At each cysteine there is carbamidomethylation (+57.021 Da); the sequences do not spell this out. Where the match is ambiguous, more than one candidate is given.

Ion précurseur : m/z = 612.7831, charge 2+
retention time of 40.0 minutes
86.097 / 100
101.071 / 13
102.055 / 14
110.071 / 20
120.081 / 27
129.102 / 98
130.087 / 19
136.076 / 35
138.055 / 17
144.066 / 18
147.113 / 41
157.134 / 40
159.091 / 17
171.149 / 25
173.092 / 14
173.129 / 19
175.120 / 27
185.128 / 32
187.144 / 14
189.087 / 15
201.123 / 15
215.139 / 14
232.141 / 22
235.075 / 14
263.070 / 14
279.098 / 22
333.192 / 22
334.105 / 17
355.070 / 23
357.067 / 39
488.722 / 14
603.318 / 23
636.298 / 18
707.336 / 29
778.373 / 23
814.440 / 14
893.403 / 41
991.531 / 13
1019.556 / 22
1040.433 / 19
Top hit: IAM[Oxidation]DAASSEWK
ID confidence: low
Lower-ranked matches: LAM[Oxidation]DAASSEWK, low
Observed mass: 1223.552 Da
Fragment ions under the best match: 147.113: y1; 333.192: y2; 636.298: y5; 707.336: y6; 778.373: y7; 893.403: y8; 1040.433: y9; 185.128: b2; 129.102: y1-H2O; 130.087: y1-NH3; 157.134: a2; 334.105: internal-AM[Oxidation]D; 86.097: immonium L/I; 102.055: immonium E; 159.091: immonium W

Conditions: The digesting enzyme was trypsin.